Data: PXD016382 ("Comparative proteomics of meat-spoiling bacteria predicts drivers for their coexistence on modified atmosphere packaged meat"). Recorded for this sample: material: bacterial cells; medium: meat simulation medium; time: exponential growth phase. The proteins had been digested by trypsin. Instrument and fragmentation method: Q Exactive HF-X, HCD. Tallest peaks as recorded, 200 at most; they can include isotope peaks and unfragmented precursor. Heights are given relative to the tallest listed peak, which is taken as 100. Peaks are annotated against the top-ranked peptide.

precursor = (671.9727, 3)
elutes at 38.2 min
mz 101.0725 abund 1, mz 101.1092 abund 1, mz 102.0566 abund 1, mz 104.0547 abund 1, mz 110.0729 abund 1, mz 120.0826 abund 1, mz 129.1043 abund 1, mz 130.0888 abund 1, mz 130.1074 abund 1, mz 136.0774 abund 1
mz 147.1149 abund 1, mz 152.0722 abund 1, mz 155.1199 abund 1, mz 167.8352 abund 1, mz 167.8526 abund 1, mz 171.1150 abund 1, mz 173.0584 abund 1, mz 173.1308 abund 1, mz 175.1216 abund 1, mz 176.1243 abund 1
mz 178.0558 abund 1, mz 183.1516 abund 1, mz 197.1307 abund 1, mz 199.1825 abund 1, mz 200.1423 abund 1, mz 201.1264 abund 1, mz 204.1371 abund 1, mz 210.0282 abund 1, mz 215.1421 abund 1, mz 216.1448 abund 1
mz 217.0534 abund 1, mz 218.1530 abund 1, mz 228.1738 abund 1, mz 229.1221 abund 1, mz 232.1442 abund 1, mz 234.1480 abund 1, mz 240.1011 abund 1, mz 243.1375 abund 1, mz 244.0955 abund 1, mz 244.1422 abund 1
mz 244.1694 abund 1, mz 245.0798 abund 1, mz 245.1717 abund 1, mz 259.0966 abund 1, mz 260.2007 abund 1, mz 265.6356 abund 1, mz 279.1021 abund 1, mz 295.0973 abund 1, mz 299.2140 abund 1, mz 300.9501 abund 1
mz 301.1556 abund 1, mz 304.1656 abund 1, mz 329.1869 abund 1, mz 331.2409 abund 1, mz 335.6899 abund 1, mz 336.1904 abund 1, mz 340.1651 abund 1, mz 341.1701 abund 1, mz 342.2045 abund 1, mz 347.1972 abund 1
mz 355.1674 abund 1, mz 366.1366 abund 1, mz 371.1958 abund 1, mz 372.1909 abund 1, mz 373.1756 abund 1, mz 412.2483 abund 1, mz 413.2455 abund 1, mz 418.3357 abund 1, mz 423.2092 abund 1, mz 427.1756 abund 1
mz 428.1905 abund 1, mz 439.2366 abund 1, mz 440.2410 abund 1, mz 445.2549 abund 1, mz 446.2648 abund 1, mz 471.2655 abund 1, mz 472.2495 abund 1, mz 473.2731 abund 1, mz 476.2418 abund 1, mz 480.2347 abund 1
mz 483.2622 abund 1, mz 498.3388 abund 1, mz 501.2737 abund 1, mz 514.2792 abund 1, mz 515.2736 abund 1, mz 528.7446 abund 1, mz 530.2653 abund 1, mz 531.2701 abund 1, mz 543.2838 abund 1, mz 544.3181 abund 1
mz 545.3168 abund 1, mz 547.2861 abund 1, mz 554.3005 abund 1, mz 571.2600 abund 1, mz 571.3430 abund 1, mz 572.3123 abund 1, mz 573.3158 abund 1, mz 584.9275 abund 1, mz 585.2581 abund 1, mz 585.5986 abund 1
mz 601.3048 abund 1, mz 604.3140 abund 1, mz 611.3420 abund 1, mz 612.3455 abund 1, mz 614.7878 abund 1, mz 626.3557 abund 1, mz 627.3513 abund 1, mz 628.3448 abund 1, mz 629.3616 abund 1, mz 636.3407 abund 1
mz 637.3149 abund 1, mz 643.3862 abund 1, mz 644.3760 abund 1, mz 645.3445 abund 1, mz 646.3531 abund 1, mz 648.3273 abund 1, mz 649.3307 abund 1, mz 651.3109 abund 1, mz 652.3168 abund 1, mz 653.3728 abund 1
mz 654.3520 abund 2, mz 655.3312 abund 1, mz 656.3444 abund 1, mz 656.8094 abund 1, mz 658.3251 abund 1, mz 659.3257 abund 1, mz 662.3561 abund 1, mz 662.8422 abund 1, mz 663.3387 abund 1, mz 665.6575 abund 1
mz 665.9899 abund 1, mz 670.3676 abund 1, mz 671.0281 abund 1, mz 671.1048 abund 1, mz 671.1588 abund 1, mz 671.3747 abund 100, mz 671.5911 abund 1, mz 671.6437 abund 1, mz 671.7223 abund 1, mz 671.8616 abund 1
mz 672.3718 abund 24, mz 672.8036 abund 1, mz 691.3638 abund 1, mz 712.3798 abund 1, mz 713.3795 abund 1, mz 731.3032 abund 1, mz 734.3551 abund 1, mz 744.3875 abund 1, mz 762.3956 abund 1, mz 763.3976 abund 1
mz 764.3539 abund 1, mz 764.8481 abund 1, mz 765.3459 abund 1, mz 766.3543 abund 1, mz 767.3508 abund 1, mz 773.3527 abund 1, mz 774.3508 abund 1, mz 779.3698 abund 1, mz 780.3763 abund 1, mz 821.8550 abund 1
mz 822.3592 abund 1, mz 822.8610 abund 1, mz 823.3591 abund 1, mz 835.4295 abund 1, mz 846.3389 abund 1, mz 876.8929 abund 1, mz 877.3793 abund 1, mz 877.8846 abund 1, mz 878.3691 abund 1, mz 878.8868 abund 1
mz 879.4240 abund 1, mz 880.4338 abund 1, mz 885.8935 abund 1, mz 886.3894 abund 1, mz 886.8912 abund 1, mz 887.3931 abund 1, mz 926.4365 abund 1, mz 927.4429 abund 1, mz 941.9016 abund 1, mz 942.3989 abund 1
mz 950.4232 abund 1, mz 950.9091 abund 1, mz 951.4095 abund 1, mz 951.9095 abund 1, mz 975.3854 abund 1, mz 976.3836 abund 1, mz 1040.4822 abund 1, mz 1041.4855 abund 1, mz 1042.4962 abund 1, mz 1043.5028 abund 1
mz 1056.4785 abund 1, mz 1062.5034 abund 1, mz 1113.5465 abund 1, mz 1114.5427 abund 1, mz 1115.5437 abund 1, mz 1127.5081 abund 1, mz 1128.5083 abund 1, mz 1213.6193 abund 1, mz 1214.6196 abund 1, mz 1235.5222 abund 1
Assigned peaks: Imm-Q = 101.0725; Imm-K = 101.1092; Imm-E = 102.0566; Imm-M = 104.0547; Imm-F = 120.0826; y1-H2O = 129.1043; y1-NH3 = 130.0888; y1-H2O isotope = 130.1074; y1 = 147.1149; y2-H2O = 200.1423; y2-NH3 = 201.1264; a2 = 215.1421; a2 isotope = 216.1448; y2 = 218.1530; b2 = 243.1375; b2 isotope = 244.1422; y3-H2O = 329.1869; y3 = 347.1972; b3 = 371.1958; y4 = 476.2418; y6 = 648.3273; y6 isotope = 649.3307; y11²⁺ = 656.8094; y13²⁺ = 764.8481; y13²⁺ isotope = 765.3459; y7 = 779.3698; y7 isotope = 780.3763; y14²⁺ = 822.3592; y14²⁺ isotope = 822.8610; y14²⁺ 2nd isotope = 823.3591; y15-H2O²⁺ = 877.3793; y15²⁺ = 886.3894; y15²⁺ isotope = 886.8912; y15²⁺ 2nd isotope = 887.3931; y8 = 926.4365; y8 isotope = 927.4429; y16-H2O²⁺ = 941.9016; y16-H2O²⁺ isotope = 942.3989; y16²⁺ = 950.9091; y16²⁺ isotope = 951.4095; y16²⁺ 2nd isotope = 951.9095
Hits: {"IEQDTDRDN(+0.98)FMTAEEAK": "probable"}
Modified residues: deamidation on N9 | Chemical formula: C82H128N22O35S | Calculated monoisotopic mass: 2012.8633 Da | Precursor error: +16.3 ppm | Share of listed intensity explained: 8% | Bond coverage: 12 of 16 | Source protein: ATP-dependent Clp protease proteolytic subunit (clpP, A0A1D2LGV8) | Location: 165-181 | Taxon: Brochothrix thermosphacta | Order taken from the database: T5-D6, R7-N9, T12-A13